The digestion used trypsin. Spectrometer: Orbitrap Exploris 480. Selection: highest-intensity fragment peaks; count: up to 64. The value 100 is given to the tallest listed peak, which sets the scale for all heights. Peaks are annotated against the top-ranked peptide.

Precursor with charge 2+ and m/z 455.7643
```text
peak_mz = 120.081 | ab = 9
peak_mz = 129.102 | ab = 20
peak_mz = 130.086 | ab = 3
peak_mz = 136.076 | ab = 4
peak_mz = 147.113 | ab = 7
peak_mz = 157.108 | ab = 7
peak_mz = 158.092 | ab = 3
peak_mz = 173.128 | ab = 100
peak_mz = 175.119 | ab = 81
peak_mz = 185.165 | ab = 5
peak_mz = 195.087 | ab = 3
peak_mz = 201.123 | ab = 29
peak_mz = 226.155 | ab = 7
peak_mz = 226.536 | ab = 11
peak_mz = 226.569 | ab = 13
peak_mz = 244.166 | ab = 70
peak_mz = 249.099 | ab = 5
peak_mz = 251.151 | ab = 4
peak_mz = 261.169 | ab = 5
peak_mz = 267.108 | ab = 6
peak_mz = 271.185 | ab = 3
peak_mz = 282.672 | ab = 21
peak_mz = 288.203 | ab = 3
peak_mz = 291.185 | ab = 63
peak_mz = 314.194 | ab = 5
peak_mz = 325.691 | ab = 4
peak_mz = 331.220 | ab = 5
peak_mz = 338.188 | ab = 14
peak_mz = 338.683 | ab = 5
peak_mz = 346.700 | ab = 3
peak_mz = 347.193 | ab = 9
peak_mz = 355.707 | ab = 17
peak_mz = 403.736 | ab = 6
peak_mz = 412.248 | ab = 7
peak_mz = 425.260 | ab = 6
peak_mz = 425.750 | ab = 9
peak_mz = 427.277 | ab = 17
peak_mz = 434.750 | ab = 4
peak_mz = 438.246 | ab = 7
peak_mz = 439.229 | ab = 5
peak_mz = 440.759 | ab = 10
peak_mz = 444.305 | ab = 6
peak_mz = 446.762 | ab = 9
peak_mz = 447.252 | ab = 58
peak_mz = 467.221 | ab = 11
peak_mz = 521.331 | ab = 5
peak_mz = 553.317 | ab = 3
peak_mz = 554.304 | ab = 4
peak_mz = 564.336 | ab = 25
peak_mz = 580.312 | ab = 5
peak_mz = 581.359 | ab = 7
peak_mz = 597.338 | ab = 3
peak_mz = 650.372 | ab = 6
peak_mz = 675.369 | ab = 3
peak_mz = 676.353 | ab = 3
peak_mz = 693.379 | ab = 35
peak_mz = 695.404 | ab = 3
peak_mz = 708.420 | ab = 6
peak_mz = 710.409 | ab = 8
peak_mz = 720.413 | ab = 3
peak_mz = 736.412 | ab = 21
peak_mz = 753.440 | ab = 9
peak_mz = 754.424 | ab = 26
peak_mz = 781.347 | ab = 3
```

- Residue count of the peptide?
  The peptide has 7 residues.

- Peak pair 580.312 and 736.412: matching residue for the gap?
  The spacing of 156.100 matches arginine (R), whose residue mass is 156.101.

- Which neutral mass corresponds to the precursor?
  The neutral mass is 909.514 Da, from (m/z − 1.00728) × 2.

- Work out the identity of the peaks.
  y(1) +R (175.119) | y(2) +R (331.220) | y(3) +L (444.305) | y(4) +H (581.359) | y(4)^2 (291.185) | y(5) +E (710.409) | y(5)^2 (355.707) | y(6)^2 +L (412.248) | b(2) +SL (201.123) | b(4) +EH (467.221) | b(5) +L (580.312) | b(6) +R (736.412) | y(1)-H2O (157.108) | y(1)-NH3 (158.092) | y(2)-NH3 (314.194) | y(3)-NH3 (427.277) | y(4)-NH3 (564.336) | y(4)-NH3^2 (282.672) | y(5)-NH3 (693.379) | y(5)-H2O^2 (346.700) | y(5)-NH3^2 (347.193) | y(6)-NH3^2 (403.736) | a(2) (173.128) | a(4) (439.229) | a(6) (708.420) | parent-H2O^2 (446.762) | parent-NH3^2 (447.252) | int EH-H2O (249.099) | int HL (251.151) | int EH (267.108)

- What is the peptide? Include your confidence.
  #1 SLEHLRR, high